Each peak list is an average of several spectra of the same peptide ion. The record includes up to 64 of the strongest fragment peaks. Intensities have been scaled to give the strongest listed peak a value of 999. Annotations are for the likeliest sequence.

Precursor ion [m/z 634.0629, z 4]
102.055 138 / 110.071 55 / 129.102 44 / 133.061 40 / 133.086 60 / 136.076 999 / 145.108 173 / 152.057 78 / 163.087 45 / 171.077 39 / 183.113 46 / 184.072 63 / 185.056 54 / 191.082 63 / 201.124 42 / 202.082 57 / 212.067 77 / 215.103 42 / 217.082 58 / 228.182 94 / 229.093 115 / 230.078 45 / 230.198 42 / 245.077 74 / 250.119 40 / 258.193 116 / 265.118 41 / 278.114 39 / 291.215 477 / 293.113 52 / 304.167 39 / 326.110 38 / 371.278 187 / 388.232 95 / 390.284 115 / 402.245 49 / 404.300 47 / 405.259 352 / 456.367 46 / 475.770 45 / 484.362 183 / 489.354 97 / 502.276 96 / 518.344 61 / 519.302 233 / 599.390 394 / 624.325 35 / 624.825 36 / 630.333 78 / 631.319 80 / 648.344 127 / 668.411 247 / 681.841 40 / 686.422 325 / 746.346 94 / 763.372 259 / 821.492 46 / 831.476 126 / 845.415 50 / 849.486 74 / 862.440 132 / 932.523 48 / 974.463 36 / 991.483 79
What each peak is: 102.055 -> E immonium, 136.076 -> Y immonium, 145.108 -> tag ion, 184.072 -> int. SN-H2O, 202.082 -> int. SN, 215.103 -> int. VD, 217.082 -> int. DE-CO, 229.093 -> int. NN, 230.198 -> a(1), 245.077 -> int. DE, 250.119 -> int. NY-CO, 258.193 -> b(1), 265.118 -> int. YT, 278.114 -> int. NY, 291.215 -> y(1), 293.113 -> int. YE, 371.278 -> b(2), 388.232 -> y(2)-NH3, 405.259 -> y(2), 456.367 -> a(3), 484.362 -> b(3), 502.276 -> y(3)-NH3, 519.302 -> y(3), 599.390 -> b(4), 630.333 -> y(4)-H2O, 631.319 -> y(4)-NH3, 648.344 -> y(4), 668.411 -> b(5)-H2O, 686.422 -> b(5), 746.346 -> y(5)-NH3, 763.372 -> y(5), 821.492 -> a(6), 831.476 -> b(6)-H2O, 845.415 -> y(6)-NH3, 849.486 -> b(6), 862.440 -> y(6), 932.523 -> b(7)-H2O, 974.463 -> y(7)-NH3, 991.483 -> y(7)
Leading candidate: (itraq4)-LLLDSYTSNNNYEVDENNK(itraq4) (0.99)
Elemental formula: C103[13C]6H169N27[15N]2O40 | Theoretical neutral mass: 2532.2224 Da | Explained intensity: 81% | Cleavages seen: 13 of 18 | Residues whose order the peaks leave open: T7-Y12

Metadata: The sample was sourced from Plasmodium falciparum. Precursors were fragmented using HCD.